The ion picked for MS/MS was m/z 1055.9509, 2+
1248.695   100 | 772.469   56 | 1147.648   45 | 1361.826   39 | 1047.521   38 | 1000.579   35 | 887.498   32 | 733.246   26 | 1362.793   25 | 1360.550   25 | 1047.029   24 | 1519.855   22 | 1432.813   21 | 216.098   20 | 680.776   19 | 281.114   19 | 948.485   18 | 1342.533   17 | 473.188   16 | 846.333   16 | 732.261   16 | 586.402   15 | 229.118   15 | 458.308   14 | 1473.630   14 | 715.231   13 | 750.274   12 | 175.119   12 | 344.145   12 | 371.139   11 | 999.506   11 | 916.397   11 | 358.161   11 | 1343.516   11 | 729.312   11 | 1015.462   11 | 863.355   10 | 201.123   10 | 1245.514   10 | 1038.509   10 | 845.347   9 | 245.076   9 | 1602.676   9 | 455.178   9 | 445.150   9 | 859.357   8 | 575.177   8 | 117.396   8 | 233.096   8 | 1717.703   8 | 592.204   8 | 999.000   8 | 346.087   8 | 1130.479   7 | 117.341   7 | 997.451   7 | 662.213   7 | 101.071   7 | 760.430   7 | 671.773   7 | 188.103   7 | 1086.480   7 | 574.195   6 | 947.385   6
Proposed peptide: EMQQDQRVDDDIEDLDF
Probability correct: 0.99
Mods: none | Elemental formula: C86H131N23O37S | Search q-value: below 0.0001 | From protein: Peptidoglycan glycosyltransferase (Celly_1413, F0RHX6) | Residues: 764-780
What each peak is: {"y2": 281.114, "b7": 916.397, "b8": 1015.462, "b9": 1130.479, "b10": 1245.514, "b11": 1360.550, "b11(2+)": 680.776, "b12": 1473.630, "b13": 1602.676, "b14": 1717.703, "b14(2+)": 859.357, "b3-H2O": 371.139, "b8-H2O": 997.451, "b11-H2O": 1342.533, "b11-NH3": 1343.516, "b11-H2O(2+)": 671.773, "a2": 233.096, "immonium Q": 101.071}

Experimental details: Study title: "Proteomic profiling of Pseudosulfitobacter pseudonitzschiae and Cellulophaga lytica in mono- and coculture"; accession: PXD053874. Species in the dataset: Cellulophaga lytica and Pseudosulfitobacter pseudonitzschiae. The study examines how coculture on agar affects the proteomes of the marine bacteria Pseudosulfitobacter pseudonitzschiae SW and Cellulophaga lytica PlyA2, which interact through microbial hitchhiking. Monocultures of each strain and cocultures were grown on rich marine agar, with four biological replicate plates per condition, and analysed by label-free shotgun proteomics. Sample details: material: cells from agar colonies; medium: RMAR agar (1.2% agar). Proteolysis: trypsin. Measured on Orbitrap Exploris 480 (HCD).